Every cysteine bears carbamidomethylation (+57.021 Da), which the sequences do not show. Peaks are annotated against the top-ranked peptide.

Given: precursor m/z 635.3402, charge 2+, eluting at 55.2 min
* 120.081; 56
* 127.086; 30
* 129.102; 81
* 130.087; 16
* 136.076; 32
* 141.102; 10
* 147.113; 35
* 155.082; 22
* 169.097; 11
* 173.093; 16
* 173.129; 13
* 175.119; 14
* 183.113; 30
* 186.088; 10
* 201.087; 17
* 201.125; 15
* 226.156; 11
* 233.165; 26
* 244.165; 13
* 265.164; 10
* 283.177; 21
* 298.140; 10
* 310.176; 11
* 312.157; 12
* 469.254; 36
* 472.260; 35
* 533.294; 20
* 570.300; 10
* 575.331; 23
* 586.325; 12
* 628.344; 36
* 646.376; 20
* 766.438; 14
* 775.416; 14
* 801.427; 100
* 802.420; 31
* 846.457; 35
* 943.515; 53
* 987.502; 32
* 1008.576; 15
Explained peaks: 120.081 immonium F, 127.086 a2, 155.082 b2, 175.119 y1, 265.164 b3-H2O, 283.177 b3, 469.254 b4, 575.331 y5, 801.427 y7, 987.502 y8
Sequence: GPKWPEPVFGR (prob. 0.99)
Modified residues: none
Molecular formula: C61H88N16O14
Calculated mass: 1268.6666 Da
Explained intensity: 34%
Cleavages seen: 5 of 10
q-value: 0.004
From protein: Mannan-binding lectin serine protease 2 (MASP2, O00187)
Location: 19-29
Species: Homo sapiens
Order not shown by the fragments: G1-P2, P5-E6, P7-G10

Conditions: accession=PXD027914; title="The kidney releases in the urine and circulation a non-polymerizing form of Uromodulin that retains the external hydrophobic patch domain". This one is from Homo sapiens. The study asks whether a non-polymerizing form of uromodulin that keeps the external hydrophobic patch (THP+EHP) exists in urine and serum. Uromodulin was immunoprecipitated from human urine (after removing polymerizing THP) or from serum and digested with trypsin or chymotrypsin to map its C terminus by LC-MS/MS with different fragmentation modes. Conditions of this sample: material: urine; method: Orbitrap Exploris 480, FAIMS 3 compensation voltages, 180 min gradient. The peptides result from digestion with trypsin. For these spectra the fragmentation method was HCD.